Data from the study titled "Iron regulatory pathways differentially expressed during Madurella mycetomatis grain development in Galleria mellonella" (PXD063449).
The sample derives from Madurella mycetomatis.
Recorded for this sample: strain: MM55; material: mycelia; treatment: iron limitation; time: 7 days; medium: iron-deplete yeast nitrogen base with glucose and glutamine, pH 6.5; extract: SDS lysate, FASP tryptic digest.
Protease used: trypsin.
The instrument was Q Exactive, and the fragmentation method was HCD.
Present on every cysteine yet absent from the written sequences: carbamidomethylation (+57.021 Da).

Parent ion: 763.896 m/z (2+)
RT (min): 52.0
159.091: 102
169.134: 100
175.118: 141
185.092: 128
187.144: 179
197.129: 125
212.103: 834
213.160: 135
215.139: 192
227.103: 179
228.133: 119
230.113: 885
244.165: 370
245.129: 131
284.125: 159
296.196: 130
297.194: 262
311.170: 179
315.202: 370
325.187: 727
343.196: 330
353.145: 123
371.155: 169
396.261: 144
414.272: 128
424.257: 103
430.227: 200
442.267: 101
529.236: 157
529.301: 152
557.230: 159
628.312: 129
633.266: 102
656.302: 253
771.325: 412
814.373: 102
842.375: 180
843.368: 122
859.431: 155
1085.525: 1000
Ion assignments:
ion	m/z
imm. W	159.091
VP-CO internal	169.134
TL-CO internal	187.144
VP internal	197.129
b3-H2O	212.103
LV internal	213.160
TL internal	215.139
PE internal	227.103
b3	230.113
y2	244.165
PEG internal	284.125
y3-H2O	297.194
y3	315.202
b4-H2O	325.187
b4	343.196
PEGS internal	371.155
a5	414.272
b5-H2O	424.257
y4	430.227
b5	442.267
y5	529.301
PEGSWV internal	656.302
y8	859.431
y10	1085.525
Leading candidate: GATLVPEGSWVDAPK
Probability correct: 99%
PTMs: none
Elemental formula: C69H107N17O22
Calculated mass: 1525.7777 Da
Matched intensity: 75%
Backbone bonds with an ion: 8 of 14
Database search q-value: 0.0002
Measured neutral mass: 1525.777 Da
Residues the ladder does not order: G1-T3, P6-E7, G8-W10, P14-K15